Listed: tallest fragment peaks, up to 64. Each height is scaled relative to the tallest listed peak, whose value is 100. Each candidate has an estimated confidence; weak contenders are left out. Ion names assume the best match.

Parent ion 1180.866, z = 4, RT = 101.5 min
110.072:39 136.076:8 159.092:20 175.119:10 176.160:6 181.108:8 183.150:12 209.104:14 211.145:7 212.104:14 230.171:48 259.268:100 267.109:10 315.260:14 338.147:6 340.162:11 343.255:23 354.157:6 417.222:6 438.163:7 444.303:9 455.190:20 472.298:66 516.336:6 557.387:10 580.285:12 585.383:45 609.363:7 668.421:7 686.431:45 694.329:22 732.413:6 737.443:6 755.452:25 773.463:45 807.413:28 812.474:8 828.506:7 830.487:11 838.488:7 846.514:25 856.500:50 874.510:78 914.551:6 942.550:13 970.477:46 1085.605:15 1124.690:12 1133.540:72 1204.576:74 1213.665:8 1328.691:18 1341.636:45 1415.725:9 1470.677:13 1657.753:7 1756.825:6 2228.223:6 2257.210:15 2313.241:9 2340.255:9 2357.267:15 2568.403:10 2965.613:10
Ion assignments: 175.119 y(1) +R, 417.222 y(3) +QN, 580.285 y(4) +Y, 694.329 y(5) +N, 807.413 y(6) +L, 970.477 y(7) +Y, 1133.540 y(8) +Y, 1204.576 y(9) +A, 1341.636 y(10) +H, 1470.677 y(11) +E, 343.255 b(1) +[+229.1629]-L, 472.298 b(2) +E, 585.383 b(3) +I, 686.431 b(4) +T, 773.463 b(5) +S, 874.510 b(6) +T, 1085.605 b(8) +PN, 1213.665 b(9) +Q, 1328.691 b(10) +D, 1415.725 b(11) +S, 2357.267 b(18), 2965.613 b(24), 668.421 b(4)-18, 755.452 b(5)-18, 856.500 b(6)-18, 2340.255 b(18)-17, 315.260 a(1), 444.303 a(2), 557.387 a(3), 846.514 a(6), 181.108 internal-HA-28, 183.150 internal-PL-28, 209.104 internal-HA, 211.145 internal-PL, 212.104 internal-PN, 267.109 internal-EH, 338.147 internal-EHA, 340.162 internal-PNQ, 455.190 internal-PNQD, 516.336 internal-GK[+229.1629]T, 609.363 internal-PILGLD, 110.072 imm(H), 136.076 imm(Y), 159.092 imm(W), 230.171 intact tag
Rank 1: [+229.1629]-LEITSTPNQDSPLSEGK[+229.1629]TPILGLDVWEHAYYLNYQNR
How sure: 99%
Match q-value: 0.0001 | Protein: Superoxide dismutase [Mn] (sodA, P54375) | Location: 141-177 | Precursor neutral mass: 4719.435 Da

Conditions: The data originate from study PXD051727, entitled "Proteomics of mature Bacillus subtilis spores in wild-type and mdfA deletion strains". The sample under study is from Bacillus subtilis PY79. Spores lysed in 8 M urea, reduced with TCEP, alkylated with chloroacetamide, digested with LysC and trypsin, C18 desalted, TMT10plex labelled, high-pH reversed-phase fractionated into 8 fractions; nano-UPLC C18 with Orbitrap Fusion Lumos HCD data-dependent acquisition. Sample conditions: strain: PY79; material: mature spores; extract: high pH reversed-phase peptide fraction; fraction: 5. Enzyme used for proteolysis: trypsin.